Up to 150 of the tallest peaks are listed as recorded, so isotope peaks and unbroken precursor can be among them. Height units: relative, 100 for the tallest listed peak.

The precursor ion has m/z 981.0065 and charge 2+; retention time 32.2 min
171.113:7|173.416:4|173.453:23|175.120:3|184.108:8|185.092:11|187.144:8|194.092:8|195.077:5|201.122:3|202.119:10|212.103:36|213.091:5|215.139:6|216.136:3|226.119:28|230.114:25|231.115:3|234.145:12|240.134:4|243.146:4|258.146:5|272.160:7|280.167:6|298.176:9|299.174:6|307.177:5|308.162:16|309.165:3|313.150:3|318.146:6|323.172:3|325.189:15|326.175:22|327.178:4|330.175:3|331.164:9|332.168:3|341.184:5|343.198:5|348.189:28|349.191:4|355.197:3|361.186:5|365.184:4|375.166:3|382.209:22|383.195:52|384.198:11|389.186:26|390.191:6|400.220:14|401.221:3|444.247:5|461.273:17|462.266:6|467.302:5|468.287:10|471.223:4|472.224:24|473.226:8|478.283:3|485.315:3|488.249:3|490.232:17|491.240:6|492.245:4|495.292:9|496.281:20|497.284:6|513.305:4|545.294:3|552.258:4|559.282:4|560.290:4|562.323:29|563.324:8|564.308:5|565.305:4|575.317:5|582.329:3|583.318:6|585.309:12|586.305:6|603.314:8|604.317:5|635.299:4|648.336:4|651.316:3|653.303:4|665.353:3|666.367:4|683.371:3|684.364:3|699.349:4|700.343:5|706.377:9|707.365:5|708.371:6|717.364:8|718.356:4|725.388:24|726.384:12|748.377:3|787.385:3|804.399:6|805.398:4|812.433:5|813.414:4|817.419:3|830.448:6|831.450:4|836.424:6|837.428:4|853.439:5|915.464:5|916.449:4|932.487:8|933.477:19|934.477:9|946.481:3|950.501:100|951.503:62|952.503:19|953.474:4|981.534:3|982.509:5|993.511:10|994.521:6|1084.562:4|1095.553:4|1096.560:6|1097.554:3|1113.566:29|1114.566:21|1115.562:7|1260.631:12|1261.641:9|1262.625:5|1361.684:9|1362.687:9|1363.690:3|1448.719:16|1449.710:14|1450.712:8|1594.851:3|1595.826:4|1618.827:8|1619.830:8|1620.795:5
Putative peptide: QTIGLSTFYPQYTINSK [almost certain, 99%]
Formula: C90H137N21O28
Calculated monoisotopic mass: 1959.9942 Da
Cleavages seen: 14 of 16
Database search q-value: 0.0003
Source protein: Outer membrane protein transport protein, Ompp1/FadL/TodX family (HMPREF0397_0080, D5RA45)
Observed mass: 1959.998 Da
Order not shown by the fragments: Q1-T2, S16-K17
Annotation:
950.50  y8
951.50  y8 13C
383.20  b4-NH3
212.10  b2-H2O
562.32  y5
1113.57  y9
226.12  internal-PQ
348.19  y3
389.19  internal-YPQ
230.11  b2
725.39  y6
382.21  b4-H2O
326.18  b3-NH3
1114.57  y9 13C
496.28  b5-NH3
952.50  y8 13C2
933.48  y8-NH3
461.27  y4
490.23  internal-PQYT
1448.72  y12
325.19  b3-H2O
1449.71  y12 13C
400.22  b4
234.15  y2
1260.63  y10
384.20  b4-NH3 13C
993.51  b9-H2O
202.12  a2
1362.69  y11 13C
1261.64  y10 13C
331.16  y3-NH3
495.29  b5-H2O
1361.68  y11
934.48  y8-NH3 13C
563.32  y5 13C
932.49  y8-H2O
1450.71  y12 13C2
717.36  internal-PQYTIN
603.31  internal-PQYTI
1619.83  y14 13C
187.14  internal-TI-CO
1618.83  y14
1115.56  y9 13C2
272.16  internal-TIG
171.11  internal-IG
994.52  b9-H2O 13C
830.45  b8-H2O
836.42  y7-NH3
390.19  internal-YPQ 13C
215.14  internal-TI
583.32  b6-NH3
497.28  b5-NH3 13C
708.37  y6-NH3
707.37  y6-H2O
444.25  y4-NH3
213.09  b2-NH3
853.44  y7
343.20  b3
258.15  internal-GLS
604.32  internal-PQYTI 13C
1595.83  b14-H2O
1095.55  y9-H2O
327.18  b3-NH3 13C
837.43  y7-NH3 13C
349.19  y3 13C
513.31  b5
492.25  internal-YTIN
831.45  b8-H2O 13C
240.13  internal-GLS-H2O
332.17  y3-NH3 13C
231.12  b2 13C
545.29  y5-NH3
201.12  internal-LS
216.14  y2-H2O
1363.69  y11 13C2
401.22  b4 13C
582.33  b6-H2O
684.36  b7-NH3
683.37  b7-H2O
330.18  y3-H2O

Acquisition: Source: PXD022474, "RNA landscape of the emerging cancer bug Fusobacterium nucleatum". Organism(s): Fusobacterium nucleatum subsp. nucleatum ATCC 23726. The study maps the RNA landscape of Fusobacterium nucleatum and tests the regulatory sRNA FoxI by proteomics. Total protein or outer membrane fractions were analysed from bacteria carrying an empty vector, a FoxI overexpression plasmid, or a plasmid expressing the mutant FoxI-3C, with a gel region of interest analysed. Recorded for this sample: strain: ATCC 23726. The sample was digested using trypsin. The instrument in this experiment was Orbitrap Fusion; ions were fragmented by HCD.